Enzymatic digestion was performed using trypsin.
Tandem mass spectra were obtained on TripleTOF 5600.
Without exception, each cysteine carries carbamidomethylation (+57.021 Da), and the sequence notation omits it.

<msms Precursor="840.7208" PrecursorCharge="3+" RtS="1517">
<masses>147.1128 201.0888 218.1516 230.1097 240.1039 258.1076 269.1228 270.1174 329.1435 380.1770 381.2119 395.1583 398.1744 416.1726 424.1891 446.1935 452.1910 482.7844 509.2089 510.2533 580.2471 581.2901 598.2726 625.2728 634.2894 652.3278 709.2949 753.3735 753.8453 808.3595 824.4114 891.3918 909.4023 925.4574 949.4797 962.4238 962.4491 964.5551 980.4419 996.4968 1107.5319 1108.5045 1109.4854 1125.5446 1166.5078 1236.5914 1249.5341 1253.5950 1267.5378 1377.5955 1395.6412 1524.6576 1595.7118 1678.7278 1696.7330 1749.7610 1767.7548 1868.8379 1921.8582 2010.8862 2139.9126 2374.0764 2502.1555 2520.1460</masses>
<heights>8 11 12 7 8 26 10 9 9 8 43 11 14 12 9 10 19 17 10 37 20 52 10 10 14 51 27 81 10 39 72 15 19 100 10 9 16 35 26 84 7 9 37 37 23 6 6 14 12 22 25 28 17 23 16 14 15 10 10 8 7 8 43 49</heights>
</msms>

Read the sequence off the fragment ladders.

The neutral mass of the precursor (m/z 840.7208, 3+) is 2519.141 Da.

y series, C-terminal residue first, counted from water plus a proton (19.018):
y1 147.1128: +128.0950 = K
y2 218.1516: +71.0388 = A
y3 381.2119: +163.0603 = Y
y4 510.2533: +129.0414 = E
y5 581.2901: +71.0368 = A
y6 652.3278: +71.0377 = A
y7 753.3735: +101.0457 = T
y8 824.4114: +71.0379 = A
y9 925.4574: +101.0460 = T
y10 996.4968: +71.0394 = A
y11 1125.5446: +129.0478 = E
y12 1253.5950: +128.0504 = Q
Step from the final y ion to the whole peptide (MH+): 1266.55 = a gap (residues unknown)

The b ions, taken from the N-terminus, build up from a proton (1.007):
b? 452.1910: +451.1837 = a gap (residues unknown)
b? 509.2089: +57.0179 = G
b? 580.2471: +71.0382 = A
b? 709.2949: +129.0478 = possibly E
b? 808.3595: +99.0646 = V
b? 909.4023: +101.0428 = T
b? 980.4419: +71.0396 = A
b? 1109.4854: +129.0435 = E
b? 1166.5078: +57.0224 = G
b? 1267.5378: +101.0300 = T
b? 1524.6576: +257.1198 = a gap consistent with A + W, or E + K, or E + Q
b? 1595.7118: +71.0542 = A
b? 1868.8379: +273.1261 = a gap consistent with C(+57.02) + L/I, or S + W

These singly charged ions give only part of the sequence: [451.1837]GA[129.0478]VTAEGTQEATATAAEYAK.

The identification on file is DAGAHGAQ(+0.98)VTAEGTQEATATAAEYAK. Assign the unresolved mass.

Gap 451.1837 -> DAGAH (451.182)
Gap 129.0478 -> Q(+0.98) (129.043)
The peptide's calculated mass is 2519.141 Da.

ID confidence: confident
Ion assignments: {"y1": 147.1128, "y2": 218.1516, "y3": 381.2119, "y4": 510.2533, "y5": 581.2901, "y6": 652.3278, "y7": 753.3735, "y8": 824.4114, "y9": 925.4574, "y10": 996.4968, "y11": 1125.5446, "y12": 1253.5950, "b5": 452.1910, "b6": 509.2089, "b7": 580.2471, "b8": 709.2949, "b9": 808.3595, "b10": 909.4023, "b11": 980.4419, "b12": 1109.4854, "b13": 1166.5078, "b14": 1267.5378, "b14^2+": 634.2894, "b16": 1524.6576, "b17": 1595.7118, "b18": 1696.7330, "b19": 1767.7548, "b20": 1868.8379, "b22": 2010.8862, "b23": 2139.9126, "b25": 2374.0764, "y11-H2O": 1107.5319, "y11-NH3": 1108.5045, "y12-NH3": 1236.5914, "y19-NH3^2+": 962.4491, "b10-H2O": 891.3918, "b10-H2O^2+": 446.1935, "b11-H2O": 962.4238, "b14-H2O": 1249.5341, "b14-H2O^2+": 625.2728, "b15-H2O": 1377.5955, "b18-H2O": 1678.7278, "b19-H2O": 1749.7610, "b21-H2O": 1921.8582, "precursor": 2520.1460, "int(QE)": 258.1076, "int(QEA)": 329.1435}